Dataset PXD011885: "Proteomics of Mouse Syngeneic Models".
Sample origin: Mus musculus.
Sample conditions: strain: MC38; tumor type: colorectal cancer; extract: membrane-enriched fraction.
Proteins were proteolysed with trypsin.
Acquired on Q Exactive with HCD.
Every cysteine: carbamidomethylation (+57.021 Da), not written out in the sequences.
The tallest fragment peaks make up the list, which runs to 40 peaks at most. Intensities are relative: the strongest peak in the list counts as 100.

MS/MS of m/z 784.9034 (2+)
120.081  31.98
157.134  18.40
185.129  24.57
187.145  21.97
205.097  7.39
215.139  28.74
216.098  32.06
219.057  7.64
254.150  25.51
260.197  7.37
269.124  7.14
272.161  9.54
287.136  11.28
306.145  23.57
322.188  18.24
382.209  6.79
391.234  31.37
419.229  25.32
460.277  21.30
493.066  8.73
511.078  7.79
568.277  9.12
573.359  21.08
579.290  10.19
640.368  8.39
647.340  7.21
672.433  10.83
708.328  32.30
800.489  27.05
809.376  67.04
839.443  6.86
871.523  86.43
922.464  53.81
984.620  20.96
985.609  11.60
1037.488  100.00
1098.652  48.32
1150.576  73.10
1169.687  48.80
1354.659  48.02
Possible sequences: {"LTMGTGTFLDINTGK": "favoured, 75%"}
Matched peaks: b10 = 1037.488; b11 = 1150.576; b8 = 809.376; b9 = 922.464; y13 = 1354.659; internal NT = 216.098; imm. F = 120.081; b2 = 215.139; y4 = 419.229; internal GTF = 306.145; a2 = 187.145; y6 = 647.340
Looks chimeric with: LASQANIAQVLAELK, 2+, precursor 784.96. Ions: b2 = 185.129; y2 = 260.197; b3 = 272.161; y4 = 460.277; y5 = 573.359; y7 = 800.489; y8 = 871.523; y10 = 1098.652; y11 = 1169.687